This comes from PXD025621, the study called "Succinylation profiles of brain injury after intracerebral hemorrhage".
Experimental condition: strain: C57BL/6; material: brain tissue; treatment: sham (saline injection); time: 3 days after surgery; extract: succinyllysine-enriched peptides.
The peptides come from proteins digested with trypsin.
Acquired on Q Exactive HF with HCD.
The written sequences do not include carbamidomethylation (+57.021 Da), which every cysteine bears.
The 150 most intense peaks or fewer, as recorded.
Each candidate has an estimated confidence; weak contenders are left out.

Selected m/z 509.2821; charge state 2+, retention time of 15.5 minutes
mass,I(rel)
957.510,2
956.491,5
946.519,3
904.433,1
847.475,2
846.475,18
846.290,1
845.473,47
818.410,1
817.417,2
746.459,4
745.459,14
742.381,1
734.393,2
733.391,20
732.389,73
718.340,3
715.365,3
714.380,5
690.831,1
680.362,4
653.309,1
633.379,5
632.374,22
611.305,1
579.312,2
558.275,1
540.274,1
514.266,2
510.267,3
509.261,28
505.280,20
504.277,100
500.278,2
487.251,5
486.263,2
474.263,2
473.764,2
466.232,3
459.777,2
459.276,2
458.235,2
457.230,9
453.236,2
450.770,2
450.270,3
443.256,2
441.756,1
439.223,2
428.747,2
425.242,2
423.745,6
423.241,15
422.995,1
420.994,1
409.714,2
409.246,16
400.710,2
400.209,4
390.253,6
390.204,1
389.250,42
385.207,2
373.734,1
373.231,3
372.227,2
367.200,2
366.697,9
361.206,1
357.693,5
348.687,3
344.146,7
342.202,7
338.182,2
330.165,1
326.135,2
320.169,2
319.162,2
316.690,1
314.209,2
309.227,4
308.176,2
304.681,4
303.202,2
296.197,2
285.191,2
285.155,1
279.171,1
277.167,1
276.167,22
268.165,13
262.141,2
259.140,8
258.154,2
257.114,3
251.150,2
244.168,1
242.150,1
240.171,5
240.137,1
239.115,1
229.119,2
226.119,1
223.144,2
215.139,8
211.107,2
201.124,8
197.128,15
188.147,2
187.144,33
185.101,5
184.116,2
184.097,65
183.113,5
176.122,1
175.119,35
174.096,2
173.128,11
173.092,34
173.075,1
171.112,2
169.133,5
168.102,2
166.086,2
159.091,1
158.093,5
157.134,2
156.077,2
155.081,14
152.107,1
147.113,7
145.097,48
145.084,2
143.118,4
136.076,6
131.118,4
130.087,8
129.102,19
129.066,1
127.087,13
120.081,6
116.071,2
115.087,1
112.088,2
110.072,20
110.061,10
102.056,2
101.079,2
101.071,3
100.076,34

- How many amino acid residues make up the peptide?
  8 residues long.

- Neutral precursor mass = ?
  1016.550 Da, where the mass equals 2 times (m/z − 1.00728).

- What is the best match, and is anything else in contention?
  ATLK[+100.0160]DITR [good]

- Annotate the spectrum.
  R-NH3 immonium = 112.088; a2+ = 145.097; b2-H2O+ = 155.081; y1-NH3+ = 158.093; b2+ = 173.092; b2+ isotope = 174.096; y1+ = 175.119; y1+ isotope = 176.122; int(TL-CO) = 187.144; int(TL-CO) isotope = 188.147; int(TL-H2O) = 197.128; int(DI-CO) = 201.124; int(TL) = 215.139; int(DI) = 229.119; y2-H2O+ = 258.154; y2-NH3+ = 259.140; b3-H2O+ = 268.165; y2+ = 276.167; y2+ isotope = 277.167; int(LK[+100.0160]-CO) = 314.209; int(DIT) = 330.165; int(LK[+100.0160]) = 342.202; int(K[+100.0160]D) = 344.146; y5-H2O++ = 357.693; y5++ = 366.697; y5++ isotope = 367.200; y3-NH3+ = 372.227; y3+ = 389.250; y3+ isotope = 390.253; y6++ = 423.241; y6++ isotope = 423.745; int(LK[+100.0160]D) = 457.230; int(LK[+100.0160]D) isotope = 458.235; y7++ = 473.764; y7++ isotope = 474.263; y4-H2O+ = 486.263; y4-NH3+ = 487.251; precursor-H2O++ = 500.278; y4+ = 504.277; y4+ isotope = 505.280; int(TLK[+100.0160]D) = 558.275; b5-H2O+ = 611.305; y5-H2O+ = 714.380; y5-NH3+ = 715.365; y5+ = 732.389; y5+ isotope = 733.391; y5+ 2nd isotope = 734.393; y6+ = 845.473; y6+ isotope = 846.475; y6+ 2nd isotope = 847.475; y7+ = 946.519

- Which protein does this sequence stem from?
  ATP synthase F(1) complex subunit gamma, mitochondrial (Atp5f1c, Q91VR2), residues 26 to 33.

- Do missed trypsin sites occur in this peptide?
  There are none.